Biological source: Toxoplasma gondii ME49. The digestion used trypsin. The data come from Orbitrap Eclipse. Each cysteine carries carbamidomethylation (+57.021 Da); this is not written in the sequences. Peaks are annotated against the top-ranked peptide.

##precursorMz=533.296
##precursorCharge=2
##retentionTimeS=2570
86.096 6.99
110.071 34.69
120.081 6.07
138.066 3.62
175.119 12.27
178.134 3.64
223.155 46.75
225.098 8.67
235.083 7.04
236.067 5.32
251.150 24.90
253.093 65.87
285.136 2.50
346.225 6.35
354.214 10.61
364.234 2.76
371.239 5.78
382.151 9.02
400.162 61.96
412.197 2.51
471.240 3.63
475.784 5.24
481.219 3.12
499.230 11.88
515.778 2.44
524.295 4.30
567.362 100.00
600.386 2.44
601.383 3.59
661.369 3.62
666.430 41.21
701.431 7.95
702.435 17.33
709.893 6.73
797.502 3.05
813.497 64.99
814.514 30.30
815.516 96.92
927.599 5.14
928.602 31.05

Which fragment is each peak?
175.119	y1 +R
371.239	y3 +PV
567.362	y5 +PV
666.430	y6 +V
813.497	y7 +F
475.784	y8 2+ +H
253.093	b2 +DH
400.162	b3 +F
499.230	b4 +V
354.214	y3-NH3
235.083	b2-H2O
382.151	b3-H2O
481.219	b4-H2O
225.098	a2
524.295	precursor-H2O 2+
285.136	HF internal
110.071	immonium H
120.081	immonium F

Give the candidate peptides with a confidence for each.
DHFVPVPVR
ID confidence: 99%
Probable co-eluting peptide: HLLTAQLIR [z=2] - b2 251.150, b3 364.234, y5 600.386, y6 701.431, y7 814.514, y8 927.599